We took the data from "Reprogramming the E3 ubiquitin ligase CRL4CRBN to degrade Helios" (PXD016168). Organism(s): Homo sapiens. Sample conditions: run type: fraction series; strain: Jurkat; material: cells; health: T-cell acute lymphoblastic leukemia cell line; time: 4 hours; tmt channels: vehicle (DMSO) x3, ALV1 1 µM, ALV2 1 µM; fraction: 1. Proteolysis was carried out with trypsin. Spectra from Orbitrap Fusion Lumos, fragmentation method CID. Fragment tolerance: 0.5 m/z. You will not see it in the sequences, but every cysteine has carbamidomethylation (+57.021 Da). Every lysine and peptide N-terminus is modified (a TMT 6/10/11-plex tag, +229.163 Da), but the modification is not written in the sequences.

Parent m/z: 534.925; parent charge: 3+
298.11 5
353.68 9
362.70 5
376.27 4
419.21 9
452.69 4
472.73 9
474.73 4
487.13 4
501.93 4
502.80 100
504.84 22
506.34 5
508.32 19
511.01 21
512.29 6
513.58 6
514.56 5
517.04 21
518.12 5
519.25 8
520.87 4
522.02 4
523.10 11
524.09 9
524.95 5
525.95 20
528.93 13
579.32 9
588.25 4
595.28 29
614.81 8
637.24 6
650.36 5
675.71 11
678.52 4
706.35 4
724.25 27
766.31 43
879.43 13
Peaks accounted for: 298.11 y5(2+); 353.68 y6-H2O(2+); 362.70 y6(2+); 419.21 y7(2+); 474.73 y8-H2O(2+); 504.84 b6(2+); 508.32 b2; 528.93 parent-H2O(3+); 595.28 y5; 637.24 b3; 675.71 b9(2+); 706.35 y6-H2O; 724.25 y6 or b10(2+); 766.31 b4; 879.43 b5
Assignment: YDEELEGERPH
P(correct): 99%
Modified residues: only the fixed ones; Formula: C66[13C]4H104N17[15N]O25; Theoretical neutral mass: 1601.7525 Da; Share of listed intensity explained: 44%; Bonds covered: 6 of 10; Taxon: Homo sapiens; Specificity: one end was not made by the enzyme; Order not fixed by the main ion series: Y1-D2, G7-R9, P10-H11